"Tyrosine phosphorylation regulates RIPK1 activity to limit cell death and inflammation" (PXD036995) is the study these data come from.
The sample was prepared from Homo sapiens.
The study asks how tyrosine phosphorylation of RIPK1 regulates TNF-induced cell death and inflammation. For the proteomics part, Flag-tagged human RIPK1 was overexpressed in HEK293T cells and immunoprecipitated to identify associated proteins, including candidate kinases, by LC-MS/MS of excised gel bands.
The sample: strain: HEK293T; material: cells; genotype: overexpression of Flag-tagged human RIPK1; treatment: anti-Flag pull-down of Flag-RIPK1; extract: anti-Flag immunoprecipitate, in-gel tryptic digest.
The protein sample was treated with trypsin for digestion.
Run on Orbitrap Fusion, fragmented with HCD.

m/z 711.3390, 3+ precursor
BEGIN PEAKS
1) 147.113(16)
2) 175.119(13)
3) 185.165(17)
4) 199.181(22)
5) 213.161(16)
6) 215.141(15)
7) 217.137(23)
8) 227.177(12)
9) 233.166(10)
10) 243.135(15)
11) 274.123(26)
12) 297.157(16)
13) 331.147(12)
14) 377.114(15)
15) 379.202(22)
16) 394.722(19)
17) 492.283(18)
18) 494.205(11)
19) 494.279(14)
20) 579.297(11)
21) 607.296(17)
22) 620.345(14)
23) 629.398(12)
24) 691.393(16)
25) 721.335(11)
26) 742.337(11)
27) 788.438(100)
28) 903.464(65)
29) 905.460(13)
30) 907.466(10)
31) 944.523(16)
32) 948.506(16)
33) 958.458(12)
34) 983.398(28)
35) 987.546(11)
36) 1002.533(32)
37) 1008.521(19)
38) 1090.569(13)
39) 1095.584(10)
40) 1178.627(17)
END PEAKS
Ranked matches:
* LC[+57.0215]YGLNM[+15.9949]DFVDPAQITMK: 99%
Calculated monoisotopic mass: 2130.9788 Da
Precursor mass error: +7.7 ppm
Matched intensity: 57%
Bonds covered: 12 of 17
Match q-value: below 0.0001
From protein: Ribonucleoside-diphosphate reductase large subunit (RRM1, P23921)
Location: 25-42
Measured neutral mass: 2130.995 Da
Order not fixed by the main ion series: L1-C2, Y3-G4, M7-D8, P12-A13, T16-M17
Peak annotations:
BEGIN PEAKS
1) 147.113(16) "y1"
2) 175.119(13) "unassigned"
3) 185.165(17) "unassigned"
4) 199.181(22) "unassigned"
5) 213.161(16) "unassigned"
6) 215.141(15) "IT internal"
7) 217.137(23) "unassigned"
8) 227.177(12) "unassigned"
9) 233.166(10) "unassigned"
10) 243.135(15) "unassigned"
11) 274.123(26) "b2"
12) 297.157(16) "PAQ internal"
13) 331.147(12) "unassigned"
14) 377.114(15) "NM[+15.9949]D internal"
15) 379.202(22) "y3"
16) 394.722(19) "y7²⁺"
17) 492.283(18) "y4"
18) 494.205(11) "b4"
19) 494.279(14) "unassigned"
20) 579.297(11) "a5"
21) 607.296(17) "b5"
22) 620.345(14) "y5"
23) 629.398(12) "unassigned"
24) 691.393(16) "unassigned"
25) 721.335(11) "b6"
26) 742.337(11) "unassigned"
27) 788.438(100) "y7"
28) 903.464(65) "y8"
29) 905.460(13) "unassigned"
30) 907.466(10) "unassigned"
31) 944.523(16) "unassigned"
32) 948.506(16) "unassigned"
33) 958.458(12) "unassigned"
34) 983.398(28) "b8"
35) 987.546(11) "unassigned"
36) 1002.533(32) "y9"
37) 1008.521(19) "unassigned"
38) 1090.569(13) "unassigned"
39) 1095.584(10) "unassigned"
40) 1178.627(17) "unassigned"
END PEAKS